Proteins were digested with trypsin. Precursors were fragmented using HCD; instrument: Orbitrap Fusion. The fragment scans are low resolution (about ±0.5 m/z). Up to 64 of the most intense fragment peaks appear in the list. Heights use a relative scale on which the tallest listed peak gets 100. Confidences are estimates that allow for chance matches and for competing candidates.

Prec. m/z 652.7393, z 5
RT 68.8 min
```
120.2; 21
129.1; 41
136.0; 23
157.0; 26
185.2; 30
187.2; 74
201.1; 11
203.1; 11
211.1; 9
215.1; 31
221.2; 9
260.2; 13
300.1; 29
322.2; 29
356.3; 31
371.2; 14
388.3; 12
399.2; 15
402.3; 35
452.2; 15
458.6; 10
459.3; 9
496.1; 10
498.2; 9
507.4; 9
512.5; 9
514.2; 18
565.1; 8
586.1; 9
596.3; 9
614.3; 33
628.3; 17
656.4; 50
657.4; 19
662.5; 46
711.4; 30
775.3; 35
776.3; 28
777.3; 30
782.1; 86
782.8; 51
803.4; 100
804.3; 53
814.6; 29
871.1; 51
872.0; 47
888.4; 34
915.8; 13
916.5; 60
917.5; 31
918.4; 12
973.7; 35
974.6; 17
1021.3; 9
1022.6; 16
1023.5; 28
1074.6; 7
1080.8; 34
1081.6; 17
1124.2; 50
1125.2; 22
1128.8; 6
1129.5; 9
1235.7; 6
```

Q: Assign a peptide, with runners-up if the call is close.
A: GRPITMFIPSDVDNYDDIRTELPPEKLK
Estimated probability: 99%

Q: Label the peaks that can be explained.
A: imm F at 120.2, y1-H2O at 129.1, imm Y at 136.0, y2 at 260.2, y6^2 at 356.3, y3-NH3 at 371.2, y3 at 388.3, b7^2 at 402.3, b9^2 at 507.4, y5-H2O at 596.3, y5 at 614.3, a6 at 628.3, b6 at 656.4, b6 13C at 657.4, y11^2 at 662.5, y6 at 711.4, y20^3 at 782.1, b7 at 803.4, b7 13C at 804.3, b8 at 916.5, b8 13C at 917.5, y16^2 at 973.7, y17^2 at 1023.5, y18^2 at 1080.8, y19^2 at 1124.2